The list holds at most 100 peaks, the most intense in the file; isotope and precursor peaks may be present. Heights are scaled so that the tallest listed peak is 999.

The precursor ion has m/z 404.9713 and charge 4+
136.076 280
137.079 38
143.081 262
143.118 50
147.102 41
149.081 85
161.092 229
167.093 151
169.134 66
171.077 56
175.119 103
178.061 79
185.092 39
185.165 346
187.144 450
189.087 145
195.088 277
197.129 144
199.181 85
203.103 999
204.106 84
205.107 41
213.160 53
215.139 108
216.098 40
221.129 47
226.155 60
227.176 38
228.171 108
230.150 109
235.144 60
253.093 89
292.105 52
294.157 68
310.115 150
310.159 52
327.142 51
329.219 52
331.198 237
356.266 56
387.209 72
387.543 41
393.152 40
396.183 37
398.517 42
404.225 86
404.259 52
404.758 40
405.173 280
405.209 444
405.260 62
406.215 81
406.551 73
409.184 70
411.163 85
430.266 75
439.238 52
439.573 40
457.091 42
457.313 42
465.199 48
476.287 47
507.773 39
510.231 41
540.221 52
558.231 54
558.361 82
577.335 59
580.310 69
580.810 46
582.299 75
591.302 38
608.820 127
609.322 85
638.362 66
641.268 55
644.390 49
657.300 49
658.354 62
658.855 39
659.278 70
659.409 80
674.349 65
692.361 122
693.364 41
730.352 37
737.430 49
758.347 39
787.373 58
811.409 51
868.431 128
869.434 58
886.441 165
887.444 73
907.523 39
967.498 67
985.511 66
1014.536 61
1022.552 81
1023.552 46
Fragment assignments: 203.103 -> y2 +PS, 331.198 -> y3 +K, 430.266 -> y4 +V, 558.361 -> y5 +K, 659.409 -> y6 +T, 907.523 -> y8 +TF, 1022.552 -> y9 +D, 580.310 -> y10²⁺ +H, 387.209 -> y10³⁺, 608.820 -> y11²⁺ +G, 658.354 -> y12²⁺ +V, 439.238 -> y12³⁺, 189.087 -> b2 +ST, 185.092 -> y2-H2O, 171.077 -> b2-H2O, 161.092 -> a2, 294.157 -> internal VGH, 310.115 -> internal GHD, 329.219 -> internal TKV, 356.266 -> internal KVK, 409.184 -> internal VGHD, 411.163 -> internal GHDT, 457.313 -> internal TKVK, 465.199 -> internal DTFT, 476.287 -> internal FTKV, 204.106 -> y2 M+1, 387.543 -> y10³⁺ M+1, 439.573 -> y12³⁺ M+1, 580.810 -> y10²⁺ M+1, 609.322 -> y11²⁺ M+1, 658.855 -> y12²⁺ M+1, 1023.552 -> y9 M+1
Hits:
  STLVGHDTFTKVKPS [0.99]
Calculated monoisotopic mass: 1615.8570 Da
Intensity explained: 35%
Bonds covered: 11 of 14
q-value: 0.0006
Taxon: Streptomyces avidinii
Neutral mass: 1615.856 Da
Order not shown by the fragments: S1-T2, T8-F9, P14-S15

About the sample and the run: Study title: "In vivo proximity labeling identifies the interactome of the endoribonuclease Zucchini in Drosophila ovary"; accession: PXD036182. Biological source: Drosophila melanogaster. Recorded for this sample: material: ovary; genotype: transgenic Zucchini-TurboID; treatment: bait: Zucchini-TurboID; extract: streptavidin-enriched biotinylated peptides. The protease used was trypsin. These are HCD spectra acquired on Orbitrap Eclipse.